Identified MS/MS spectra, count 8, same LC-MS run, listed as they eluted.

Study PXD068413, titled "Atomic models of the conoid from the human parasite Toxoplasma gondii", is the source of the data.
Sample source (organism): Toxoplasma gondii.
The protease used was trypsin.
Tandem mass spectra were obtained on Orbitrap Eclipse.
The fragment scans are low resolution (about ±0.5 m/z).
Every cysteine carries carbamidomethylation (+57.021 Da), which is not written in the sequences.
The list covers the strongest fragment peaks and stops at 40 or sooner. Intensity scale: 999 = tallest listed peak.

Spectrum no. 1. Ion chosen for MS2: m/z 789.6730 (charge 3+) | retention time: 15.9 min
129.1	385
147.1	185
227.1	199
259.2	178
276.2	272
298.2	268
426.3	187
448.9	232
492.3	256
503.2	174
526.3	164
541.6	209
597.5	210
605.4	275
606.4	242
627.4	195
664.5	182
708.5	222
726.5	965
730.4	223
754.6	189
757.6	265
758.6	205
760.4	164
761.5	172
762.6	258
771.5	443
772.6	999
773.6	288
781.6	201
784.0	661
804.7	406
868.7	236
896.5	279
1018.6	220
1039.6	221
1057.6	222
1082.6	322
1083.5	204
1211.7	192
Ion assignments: 147.1 (y1 +K) | 276.2 (y2 +E) | 896.5 (y7) | 448.9 (y7 2+) | 1082.6 (y9 +GE) | 1211.7 (y10 +E) | 804.7 (y14 2+) | 868.7 (y15 2+ +K) | 708.5 (y18 3+ +EEE) | 503.2 (b4) | 760.4 (b6 +EK) | 1057.6 (b9 +PAE) | 129.1 (y1-H2O) | 259.2 (y2-NH3) | 597.5 (y10-H2O 2+) | 227.1 (b2-H2O) | 1039.6 (b9-H2O) | 784.0 (prec-H2O 3+) | 1083.5 (y9 isotope)
Plausible peptides: {"EDEEEKPAEVEGESEM(ox)KEEK": "90%"}
Intensity explained: 44%
Measured neutral mass: 2365.997 Da
Stretches of unproven order: E1-D2, P7-E9, G12-E13, S14-E18

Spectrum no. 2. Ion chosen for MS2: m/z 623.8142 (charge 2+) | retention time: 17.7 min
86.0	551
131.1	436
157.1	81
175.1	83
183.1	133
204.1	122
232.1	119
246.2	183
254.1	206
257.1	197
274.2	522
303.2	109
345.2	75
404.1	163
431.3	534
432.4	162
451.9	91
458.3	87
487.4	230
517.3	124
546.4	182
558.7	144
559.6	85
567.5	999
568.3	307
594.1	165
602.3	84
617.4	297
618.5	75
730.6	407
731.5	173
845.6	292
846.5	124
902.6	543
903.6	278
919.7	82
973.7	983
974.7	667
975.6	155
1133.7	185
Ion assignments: 303.2 (y2 +RK) | 431.3 (y3 +Q) | 546.4 (y4 +D) | 617.4 (y5 +A) | 730.6 (y6 +L) | 845.6 (y7 +D) | 902.6 (y8 +G) | 451.9 (y8 2+) | 973.7 (y9 +A) | 487.4 (y9 2+) | 1133.7 (y10 +C) | 567.5 (y10 2+) | 274.2 (b2 +IC) | 345.2 (b3 +A) | 517.3 (b5 +GD) | 246.2 (a2) | 432.4 (y3 isotope) | 618.5 (y5 isotope) | 731.5 (y6 isotope) | 846.5 (y7 isotope) | 903.6 (y8 isotope) | 974.7 (y9 isotope)
Plausible peptides: {"ICAGDLADQRK": "99%"}
Intensity explained: 69%
Measured neutral mass: 1245.614 Da
Stretches of unproven order: R10-K11

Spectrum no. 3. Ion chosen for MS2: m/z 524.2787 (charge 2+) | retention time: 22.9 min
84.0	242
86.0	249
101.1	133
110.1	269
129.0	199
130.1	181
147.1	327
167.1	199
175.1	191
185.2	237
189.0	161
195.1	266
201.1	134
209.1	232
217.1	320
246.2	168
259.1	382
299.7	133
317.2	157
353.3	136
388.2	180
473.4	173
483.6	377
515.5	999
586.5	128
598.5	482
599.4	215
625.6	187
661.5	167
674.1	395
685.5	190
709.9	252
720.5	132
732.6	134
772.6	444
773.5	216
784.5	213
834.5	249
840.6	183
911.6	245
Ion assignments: 147.1 (y1 +K) | 246.2 (y2 +V) | 317.2 (y3 +A) | 388.2 (y4 +A) | 598.5 (y6 +PL) | 685.5 (y7 +S) | 772.6 (y8 +S) | 129.0 (y1-H2O) | 259.1 (b2-NH3) | 784.5 (b8-H2O) | 101.1 (a1) | 515.5 (prec-H2O 2+) | 86.0 (Imm-L/I) | 599.4 (y6 isotope) | 773.5 (y8 isotope)
Plausible peptides: {"QM(ox)SSPLAAVK": "99%"}
Intensity explained: 46%
Measured neutral mass: 1046.543 Da
Stretches of unproven order: Q1-M2, P5-L6

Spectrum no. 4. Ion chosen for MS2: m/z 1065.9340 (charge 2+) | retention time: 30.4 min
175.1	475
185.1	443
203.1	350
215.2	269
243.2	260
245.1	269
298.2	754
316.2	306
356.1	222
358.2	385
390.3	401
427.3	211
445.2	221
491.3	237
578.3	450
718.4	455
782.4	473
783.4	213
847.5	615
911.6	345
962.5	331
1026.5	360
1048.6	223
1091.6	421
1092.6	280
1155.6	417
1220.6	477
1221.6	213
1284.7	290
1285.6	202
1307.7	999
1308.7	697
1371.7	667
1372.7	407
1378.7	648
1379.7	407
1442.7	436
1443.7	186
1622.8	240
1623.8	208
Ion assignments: 390.3 (y3 +SQR) | 491.3 (y4 +T) | 782.4 (y7 +GM(ox)S) | 911.6 (y8 +E) | 1026.5 (y9 +D) | 1155.6 (y10 +E) | 1284.7 (y11 +E) | 1371.7 (y12 +S) | 1442.7 (y13 +A) | 203.1 (b2 +TT) | 316.2 (b3 +L) | 445.2 (b4 +E) | 847.5 (b8) | 1220.6 (b11 +EED) | 298.2 (b3-H2O) | 427.3 (b4-H2O) | 1622.8 (b15-H2O) | 175.1 (y1 or a2) | 578.3 (y5 or y10 2+) | 783.4 (y7 isotope) | 1221.6 (b11 isotope) | 1285.6 (y11 isotope) | 1372.7 (y12 isotope) | 1443.7 (y13 isotope) | 1623.8 (b15-H2O isotope)
Plausible peptides: {"TTLEDEASEEDEGM(ox)STSQR": "99%"}
Intensity explained: 59%
Measured neutral mass: 2129.853 Da
Stretches of unproven order: D5-E6, G13-S15, S17-R19

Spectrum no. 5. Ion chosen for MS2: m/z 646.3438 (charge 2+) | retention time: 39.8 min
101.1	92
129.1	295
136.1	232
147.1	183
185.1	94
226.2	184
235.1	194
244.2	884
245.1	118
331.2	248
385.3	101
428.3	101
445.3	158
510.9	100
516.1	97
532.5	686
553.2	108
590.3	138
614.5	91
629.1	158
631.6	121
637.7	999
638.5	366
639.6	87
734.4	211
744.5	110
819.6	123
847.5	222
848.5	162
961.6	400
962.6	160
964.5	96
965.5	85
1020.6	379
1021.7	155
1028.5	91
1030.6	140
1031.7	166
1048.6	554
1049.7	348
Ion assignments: 147.1 (y1 +K) | 244.2 (y2 +P) | 331.2 (y3 +S) | 445.3 (y4 +N) | 744.5 (y6 +WL) | 532.5 (y8 2+ +RY) | 385.3 (b3 +LDR) | 734.4 (b5 +YW) | 847.5 (b6 +L) | 961.6 (b7 +N) | 1048.6 (b8 +S) | 129.1 (y1-H2O) | 226.2 (y2-H2O) | 428.3 (y4-NH3) | 1030.6 (b8-H2O) | 1020.6 (a8) | 637.7 (prec-H2O 2+) | 136.1 (Imm-Y) | 962.6 (b7 isotope) | 1049.7 (b8 isotope)
Plausible peptides: {"LDRYWLNSPK": "99%"}
Intensity explained: 71%
Measured neutral mass: 1290.673 Da
Stretches of unproven order: L1-D2

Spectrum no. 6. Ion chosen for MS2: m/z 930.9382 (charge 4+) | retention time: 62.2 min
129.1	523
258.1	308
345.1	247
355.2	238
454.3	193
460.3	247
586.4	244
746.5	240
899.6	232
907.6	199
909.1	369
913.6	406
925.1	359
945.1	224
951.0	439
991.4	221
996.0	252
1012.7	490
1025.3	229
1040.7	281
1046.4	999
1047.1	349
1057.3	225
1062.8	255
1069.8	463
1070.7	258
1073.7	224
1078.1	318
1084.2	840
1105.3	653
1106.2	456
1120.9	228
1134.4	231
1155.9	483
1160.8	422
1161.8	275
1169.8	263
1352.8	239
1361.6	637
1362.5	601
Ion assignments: 460.3 (y4) | 746.5 (y13 2+) | 996.0 (y17 2+) | 1069.8 (y18 2+ +F) | 1105.3 (y19 2+ +A) | 1361.6 (y24 2+) | 258.1 (b3 +GAE) | 345.1 (b4 +S) | 586.4 (b6 +QL) | 355.2 (y3-H2O) | 129.1 (b2 or y1-H2O)
Plausible peptides: {"GAESQLTGQKPSSLQAFENQQHSDEATM(ox)EDSLLK": "90%"}
Intensity explained: 28%
Measured neutral mass: 3719.724 Da
Stretches of unproven order: G1-E3, Q5-L6, T7-K10, P11-Q15, E18-Q21, H22-D30, S31-K34

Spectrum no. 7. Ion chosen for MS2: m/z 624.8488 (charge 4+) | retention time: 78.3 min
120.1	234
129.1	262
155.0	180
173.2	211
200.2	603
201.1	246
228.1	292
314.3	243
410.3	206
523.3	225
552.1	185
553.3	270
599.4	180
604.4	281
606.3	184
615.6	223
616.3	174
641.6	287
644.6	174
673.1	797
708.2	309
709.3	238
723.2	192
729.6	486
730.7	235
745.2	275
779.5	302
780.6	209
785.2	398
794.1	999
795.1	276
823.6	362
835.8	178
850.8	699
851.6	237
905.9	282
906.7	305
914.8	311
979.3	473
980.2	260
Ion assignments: 553.3 (y4) | 552.1 (y9 2+) | 644.6 (y11 2+ +GQ) | 673.1 (y12 2+ +G) | 729.6 (y13 2+ +I) | 794.1 (y14 2+ +E) | 850.8 (y15 2+ +I) | 914.8 (y16 2+ +Q) | 979.3 (y17 2+ +E) | 129.1 (b2 +GA) | 200.2 (b3 +A) | 410.3 (b5-NH3) | 523.3 (b6-NH3)
Plausible peptides: {"GAALNLEQIEIGGQHSLVLLHQR": "99%"}
Intensity explained: 46%
Measured neutral mass: 2495.366 Da
Stretches of unproven order: G1-A2, L4-L6, G13-Q14, H15-L19, L20-R23

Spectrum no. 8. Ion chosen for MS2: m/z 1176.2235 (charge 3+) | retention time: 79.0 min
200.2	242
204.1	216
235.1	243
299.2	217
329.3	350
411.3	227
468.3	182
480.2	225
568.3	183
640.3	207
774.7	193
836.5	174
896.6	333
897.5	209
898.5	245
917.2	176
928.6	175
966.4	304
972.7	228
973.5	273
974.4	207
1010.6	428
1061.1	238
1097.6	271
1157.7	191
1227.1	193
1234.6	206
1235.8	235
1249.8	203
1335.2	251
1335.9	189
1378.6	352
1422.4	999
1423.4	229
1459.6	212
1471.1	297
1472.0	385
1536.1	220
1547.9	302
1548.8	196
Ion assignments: 1010.6 (y9) | 1097.6 (y10 +S) | 1234.6 (y11 +H) | 1547.9 (y15) | 774.7 (y15 2+) | 917.2 (y18 2+ +VAD) | 973.5 (y19 2+ +L) | 1227.1 (y24 2+) | 1378.6 (y28 2+) | 1471.1 (y30 2+ +VS) | 1536.1 (y31 2+ +E) | 1157.7 (y35 3+) | 329.3 (b4) | 568.3 (b6-H2O) | 928.6 (b10-H2O) | 1548.8 (y15 isotope)
Plausible peptides: {"GTVAQEVSSSGAATAYTLVADGGAQHSPQSMASFSR": "90%"}
Intensity explained: 39%
Measured neutral mass: 3525.649 Da
Stretches of unproven order: T2-A4, V7-S8, S9-A12, A13-T17, V19-D21, G22-Q25, P28-R36